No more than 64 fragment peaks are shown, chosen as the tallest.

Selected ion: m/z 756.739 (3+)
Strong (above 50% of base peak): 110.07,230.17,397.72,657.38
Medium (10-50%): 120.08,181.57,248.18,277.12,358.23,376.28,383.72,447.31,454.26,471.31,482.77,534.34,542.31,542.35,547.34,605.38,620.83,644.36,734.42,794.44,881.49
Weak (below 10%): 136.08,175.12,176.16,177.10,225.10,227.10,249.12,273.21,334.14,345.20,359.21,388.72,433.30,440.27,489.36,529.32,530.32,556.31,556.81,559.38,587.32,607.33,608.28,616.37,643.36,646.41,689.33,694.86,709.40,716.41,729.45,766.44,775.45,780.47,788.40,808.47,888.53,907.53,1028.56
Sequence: [TMT6plex]-QLADHLGFEFFEASAK[TMT6plex] (99%)
Modified residues: a TMT 6/10/11-plex tag on the N-terminus and a TMT 6/10/11-plex tag on K16; Chemical formula: C100[13C]8H160N22[15N]2O29; Calculated mass: 2267.1992 Da; Explained intensity: 71%; Bonds covered: 15 of 15; Species: Mus musculus; Order taken from the database: none
Peak annotations: 110.07 [imm H] | 120.08 [imm F] | 230.17 [intact tag] | 249.12 [internal FE-CO] | 277.12 [internal FE] | 334.14 [internal GFE] | 358.23 [b1] | 376.28 [y1] | 388.72 [b5-H2O(2+)] | 397.72 [b5(2+)] | 447.31 [y2] | 454.26 [b6(2+)] | 471.31 [b2] | 482.77 [b7(2+)] | 534.34 [y3] | 542.35 [b3] | 556.31 [b8(2+)] | 556.81 [b8(2+) iso1] | 605.38 [y4] | 620.83 [b9(2+)] | 657.38 [b4] | 716.41 [y5-H2O] | 734.42 [y5] | 766.44 [a5] | 794.44 [b5] | 881.49 [y6] | 907.53 [b6] | 1028.56 [y7]

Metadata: Organism: Mus musculus. Sample conditions: strain: C57BL/6J background; material: hippocampus; time: postnatal day 20; extract: total proteome (phospho-enrichment flow-through), high-pH reversed-phase fraction; tmt mix: 5 control and 5 Ndr1/2 double knockout hippocampi; fraction: high-pH fraction 4. Protease used: trypsin. Instrument and fragmentation method: Orbitrap Eclipse, HCD.